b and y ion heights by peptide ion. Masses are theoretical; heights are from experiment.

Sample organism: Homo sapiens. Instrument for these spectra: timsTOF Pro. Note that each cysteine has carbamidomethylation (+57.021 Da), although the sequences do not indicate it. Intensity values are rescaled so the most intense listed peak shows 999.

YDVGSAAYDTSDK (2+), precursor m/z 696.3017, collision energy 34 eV
279.10	844	b2
435.19	608	b4
728.31	772	y6
799.35	618	y7
870.38	890	y8
957.42	599	y9
1014.44	999	y10
1228.53	381	y12

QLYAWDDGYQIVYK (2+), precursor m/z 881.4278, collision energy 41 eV
310.18	756	y2
405.21	428	b3
409.24	697	y3
476.25	999	b4
522.33	613	y4
650.39	655	y5
662.33	512	b5
813.45	873	y6
870.47	604	y7
985.50	579	y8
1100.53	831	y9
1286.61	798	y10
1353.61	285	b11
1357.64	218	y11

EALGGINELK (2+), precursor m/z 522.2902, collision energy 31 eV
260.20	315	y2
503.28	198	y4
541.30	265	b6
616.37	134	y5
673.39	87	y6
730.41	999	y7
843.49	637	y8
914.53	211	y9

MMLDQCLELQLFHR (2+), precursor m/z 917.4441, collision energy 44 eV
312.18	942	y2
459.25	971	y3
491.20	914	b4
572.33	575	y4
619.26	999	b5
700.39	923	y5
779.29	716	b6
813.47	650	y6
942.52	659	y7
1055.60	659	y8
1215.63	85	y9
1458.72	405	y11

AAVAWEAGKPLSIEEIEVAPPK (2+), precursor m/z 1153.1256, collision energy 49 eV
242.15	541	b3
244.17	508	y2
313.19	742	b4
341.22	675	y3
412.26	781	y4
499.27	536	b5
511.32	899	y5
628.31	999	b6
640.37	502	y6
699.35	452	b7
753.45	307	y7
756.37	547	b8
882.49	413	y8
884.46	374	b9
981.52	307	b10
1011.54	234	y9
1094.60	441	b11
1124.62	290	y10
1181.63	396	b12
1294.72	251	b13
1421.79	524	y13
1423.76	50	b14

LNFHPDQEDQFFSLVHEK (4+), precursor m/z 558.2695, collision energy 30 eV
276.16	102	y2
362.67	331	b6++
413.21	140	y3
503.77	368	y8++
512.26	303	b4
512.28	177	y4
548.74	453	b9++
612.77	450	b10++
625.37	999	y5
686.30	399	b11++
689.84	556	y11++
712.40	511	y6
724.34	314	b6
852.40	320	b7
859.47	784	y7
981.44	147	b8
1006.54	474	y8
1096.47	239	b9
1224.53	174	b10

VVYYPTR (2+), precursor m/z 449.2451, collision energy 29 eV
362.21	221	b3
373.22	527	y3
536.28	178	y4
699.35	999	y5
798.41	444	y6

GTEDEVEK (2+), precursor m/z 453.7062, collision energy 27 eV
276.16	257	y2
375.22	398	y3
504.27	400	y4
619.29	385	y5
748.34	999	y6
760.30	179	b7